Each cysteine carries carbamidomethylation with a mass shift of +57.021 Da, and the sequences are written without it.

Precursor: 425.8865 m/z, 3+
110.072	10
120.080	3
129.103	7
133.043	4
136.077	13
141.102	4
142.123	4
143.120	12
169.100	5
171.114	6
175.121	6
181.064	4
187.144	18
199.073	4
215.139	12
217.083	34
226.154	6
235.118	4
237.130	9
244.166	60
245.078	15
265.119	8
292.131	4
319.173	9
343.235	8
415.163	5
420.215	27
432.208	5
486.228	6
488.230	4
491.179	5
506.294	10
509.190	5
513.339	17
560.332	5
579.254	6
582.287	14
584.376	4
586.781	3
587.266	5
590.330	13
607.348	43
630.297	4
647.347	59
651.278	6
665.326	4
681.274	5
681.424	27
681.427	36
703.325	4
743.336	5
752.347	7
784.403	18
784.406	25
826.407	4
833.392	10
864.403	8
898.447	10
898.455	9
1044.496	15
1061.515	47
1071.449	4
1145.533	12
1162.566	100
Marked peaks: 175.12: y_1+ | 319.17: y_3+ | 420.22: y_4+ | 590.33: y_6+ | 647.35: y_7+ | 784.41: y_8+ | 898.45: y_9+ | 1061.52: y_10+ | 1162.57: y_11+ | 215.14: b_2+ | 743.34: b_7+ | 1044.50: y_10-NH3+ | 1145.53: y_11-NH3+ | 187.14: a_2+ | 171.11: int GI | 265.12: int TY | 110.07: Imm-H | 136.08: Imm-Y
Call: LTYNHGGITGSR
Probability: 99%
Mods: none | Matched intensity: 46% | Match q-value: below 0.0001 | Source protein: IgGFc-binding protein (FCGBP, Q9Y6R7) | Position in protein: 276-287 | Protein's organism: Homo sapiens | Order not fixed by the main ion series: G10-S11

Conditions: Organisms in this study: Homo sapiens and Trypanosoma cruzi cruzi. The study develops an affinity chromatography protocol to deplete glycoproteins, albumin and immunoglobulins from mucinous pseudomyxoma peritonei tumours so that their proteome can be measured. Soft and hard mucin samples from low- and high-grade tumours were compared with control appendix and normal colon tissue by SWATH label-free quantification. The digestion used trypsin. The measurements were made on TripleTOF 6600.